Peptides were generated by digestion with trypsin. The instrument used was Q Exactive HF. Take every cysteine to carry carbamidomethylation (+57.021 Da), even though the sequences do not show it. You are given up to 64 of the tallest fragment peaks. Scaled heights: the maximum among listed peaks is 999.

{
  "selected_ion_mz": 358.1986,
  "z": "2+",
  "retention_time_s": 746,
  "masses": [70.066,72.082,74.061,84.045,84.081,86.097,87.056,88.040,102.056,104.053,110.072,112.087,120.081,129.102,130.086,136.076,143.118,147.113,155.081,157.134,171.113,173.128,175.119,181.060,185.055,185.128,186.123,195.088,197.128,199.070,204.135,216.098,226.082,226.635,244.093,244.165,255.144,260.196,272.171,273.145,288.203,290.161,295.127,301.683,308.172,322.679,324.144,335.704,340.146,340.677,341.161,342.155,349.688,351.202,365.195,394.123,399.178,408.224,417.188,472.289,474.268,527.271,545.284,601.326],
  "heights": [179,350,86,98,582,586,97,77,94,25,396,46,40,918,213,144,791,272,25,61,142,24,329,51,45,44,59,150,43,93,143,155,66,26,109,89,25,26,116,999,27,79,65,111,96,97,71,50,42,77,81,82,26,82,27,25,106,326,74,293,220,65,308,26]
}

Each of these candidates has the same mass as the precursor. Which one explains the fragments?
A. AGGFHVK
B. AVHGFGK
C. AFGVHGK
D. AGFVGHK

It's B: AVHGFGK. Ion matches (b and y): 2 for A, 10 for B, 3 for C and 2 for D.

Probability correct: 0.99
Ions assigned: 147.113 is y1; 204.135 is y2; 351.202 is y3; 408.224 is y4; 545.284 is y5; 273.145 is y5(2+); 322.679 is y6(2+); 171.113 is b2; 308.172 is b3; 365.195 is b4; 129.102 is y1-H2O; 130.086 is y1-NH3; 186.123 is y2-H2O; 290.161 is b3-H2O; 143.118 is a2; 349.688 is parent-NH3(2+); 195.088 is HG internal; 342.155 is HGF internal; 399.178 is HGFG internal; 72.082 is Imm-V; 84.081 is Imm-K-NH3; 110.072 is Imm-H; 120.081 is Imm-F